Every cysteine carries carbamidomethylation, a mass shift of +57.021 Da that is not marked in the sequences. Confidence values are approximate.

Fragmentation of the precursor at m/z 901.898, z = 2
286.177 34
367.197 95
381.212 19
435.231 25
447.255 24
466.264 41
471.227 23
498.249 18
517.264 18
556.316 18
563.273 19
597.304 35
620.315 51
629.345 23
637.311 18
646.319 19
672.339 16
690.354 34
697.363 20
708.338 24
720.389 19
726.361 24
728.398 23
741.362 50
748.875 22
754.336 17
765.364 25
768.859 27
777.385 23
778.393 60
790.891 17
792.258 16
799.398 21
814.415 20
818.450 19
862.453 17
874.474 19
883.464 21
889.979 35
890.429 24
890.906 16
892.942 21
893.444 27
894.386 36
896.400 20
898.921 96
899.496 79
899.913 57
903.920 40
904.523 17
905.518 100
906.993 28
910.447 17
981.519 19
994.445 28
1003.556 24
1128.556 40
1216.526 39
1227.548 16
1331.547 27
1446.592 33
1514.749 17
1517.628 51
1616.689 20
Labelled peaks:
b3: 286.177
y3: 367.197
y4: 466.264
y5: 597.304
y6-NH3: 708.338
y11: 1216.526
y12: 1331.547
y13: 1446.592
y14: 1517.628
y15: 1616.689
Proposed sequence: SVVADDGDDGFQMVYGK
Match confidence: confident, 99%
Competing matches: none
Calculated monoisotopic mass: 1801.7829 Da
Explained intensity: 21%
Cleavages seen: 8 of 16
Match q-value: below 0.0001
Residues the ladder does not order: S1-V2, G7-Q12, Y15-K17

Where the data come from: Source species: Arabidopsis thaliana. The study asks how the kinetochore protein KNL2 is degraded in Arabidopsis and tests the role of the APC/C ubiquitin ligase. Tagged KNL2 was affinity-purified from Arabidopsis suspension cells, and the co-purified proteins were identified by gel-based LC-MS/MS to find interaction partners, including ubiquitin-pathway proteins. Experimental condition: extract: IgG bead affinity purification, in-gel tryptic digest. The digest was prepared with trypsin. Acquisition instrument: maXis.